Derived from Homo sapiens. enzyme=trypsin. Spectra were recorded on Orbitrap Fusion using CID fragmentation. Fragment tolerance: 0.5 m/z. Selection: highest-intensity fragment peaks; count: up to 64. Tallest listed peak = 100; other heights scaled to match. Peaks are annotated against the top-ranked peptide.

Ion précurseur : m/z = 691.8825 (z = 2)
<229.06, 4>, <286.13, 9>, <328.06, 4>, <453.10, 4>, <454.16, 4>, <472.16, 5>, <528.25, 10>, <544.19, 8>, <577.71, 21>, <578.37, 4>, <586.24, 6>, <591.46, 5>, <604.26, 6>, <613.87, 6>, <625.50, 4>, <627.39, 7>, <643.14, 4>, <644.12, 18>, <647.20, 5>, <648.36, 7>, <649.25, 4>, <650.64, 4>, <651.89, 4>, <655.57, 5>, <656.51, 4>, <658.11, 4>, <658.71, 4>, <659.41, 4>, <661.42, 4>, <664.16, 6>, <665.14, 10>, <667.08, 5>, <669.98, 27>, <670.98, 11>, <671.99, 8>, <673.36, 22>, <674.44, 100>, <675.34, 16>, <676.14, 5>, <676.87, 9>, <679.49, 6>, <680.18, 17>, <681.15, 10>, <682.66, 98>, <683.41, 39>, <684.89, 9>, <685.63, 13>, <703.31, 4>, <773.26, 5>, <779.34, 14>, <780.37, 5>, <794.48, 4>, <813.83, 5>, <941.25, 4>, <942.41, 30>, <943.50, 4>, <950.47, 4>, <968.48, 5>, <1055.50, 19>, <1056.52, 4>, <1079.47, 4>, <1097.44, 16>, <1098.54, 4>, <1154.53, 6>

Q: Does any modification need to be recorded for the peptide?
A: Yes. What should be reported: a heavy SILAC label on K7 and a heavy SILAC label on K11.

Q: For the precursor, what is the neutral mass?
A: 1381.750 Da, the result of (m/z minus 1.00728) times 2.

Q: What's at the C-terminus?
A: That is lysine (K).

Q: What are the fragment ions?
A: {"286.13": "y2 +MK[+8.0142]", "544.19": "y4 +EE", "680.18": "y5 +K[+8.0142]", "779.34": "y6 +V", "942.41": "y7 +Y", "1055.50": "y8 +L", "528.25": "y8 2+", "1154.53": "y9 +V", "577.71": "y9 2+", "627.39": "y10 2+ +V", "229.06": "b2 +EV", "328.06": "b3 +V", "604.26": "b5 +LY", "703.31": "b6 +V", "968.48": "b8 +K[+8.0142]E", "1097.44": "b9 +E", "586.24": "b5-H2O", "950.47": "b8-H2O", "1079.47": "b9-H2O", "682.66": "prec-H2O 2+", "780.37": "y6 M+1", "943.50": "y7 M+1", "1056.52": "y8 M+1", "1098.54": "b9 M+1"}

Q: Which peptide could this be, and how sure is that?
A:
- EVVLYVK[+8.0142]EEMK[+8.0142] - 99%

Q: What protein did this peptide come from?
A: eIF5-mimic protein 1 (BZW2, Q9Y6E2), residues 274 to 284.